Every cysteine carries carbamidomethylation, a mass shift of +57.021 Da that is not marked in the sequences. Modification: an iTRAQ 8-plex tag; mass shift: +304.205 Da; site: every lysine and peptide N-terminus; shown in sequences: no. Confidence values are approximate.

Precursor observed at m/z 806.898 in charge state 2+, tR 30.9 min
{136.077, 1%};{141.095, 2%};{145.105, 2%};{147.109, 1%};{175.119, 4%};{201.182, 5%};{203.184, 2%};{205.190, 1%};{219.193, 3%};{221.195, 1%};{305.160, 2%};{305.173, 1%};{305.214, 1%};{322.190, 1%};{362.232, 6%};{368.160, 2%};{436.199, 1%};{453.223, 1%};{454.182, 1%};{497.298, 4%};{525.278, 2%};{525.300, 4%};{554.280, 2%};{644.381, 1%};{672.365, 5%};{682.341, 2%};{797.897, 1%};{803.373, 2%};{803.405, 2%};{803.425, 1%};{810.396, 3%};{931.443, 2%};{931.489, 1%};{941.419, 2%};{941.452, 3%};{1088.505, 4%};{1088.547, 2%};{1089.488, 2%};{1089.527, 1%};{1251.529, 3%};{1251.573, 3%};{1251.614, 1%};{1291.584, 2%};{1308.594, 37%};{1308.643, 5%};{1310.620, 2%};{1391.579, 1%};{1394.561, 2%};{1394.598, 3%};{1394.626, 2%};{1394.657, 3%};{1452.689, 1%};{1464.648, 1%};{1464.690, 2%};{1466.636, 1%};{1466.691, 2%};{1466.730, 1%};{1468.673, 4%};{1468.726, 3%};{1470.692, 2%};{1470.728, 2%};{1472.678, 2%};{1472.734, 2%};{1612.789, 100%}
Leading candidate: GYFMQQTMFR 0.99
Matched intensity: 55%
Bond coverage: 9 of 9
Neutral mass: 1611.781 Da
Order not fixed by the main ion series: none
Matched peaks: 136.077 (Y immonium), 175.119 (y(1)), 305.160 (y(2)-NH3), 305.214 (intact tag), 322.190 (y(2)), 362.232 (b(1)), 436.199 (y(3)-NH3), 453.223 (y(3)), 497.298 (a(2)), 525.300 (b(2)), 554.280 (y(4)), 644.381 (a(3)), 672.365 (b(3)), 682.341 (y(5)), 797.897 (parent-H2O++), 803.405 (b(4)), 810.396 (y(6)), 941.419 (y(7)), 1088.505 (y(8)), 1251.573 (y(9)), 1612.789 (parent)

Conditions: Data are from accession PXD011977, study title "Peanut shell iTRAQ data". Organism of origin: Arachis hypogaea. Sample conditions: run type: fraction series; material: shell; extract: high-pH reversed-phase peptide fraction; itraq channels: mixed treatment conditions. Peptides were produced with trypsin as the protease. Instrument of acquisition: TripleTOF 5600.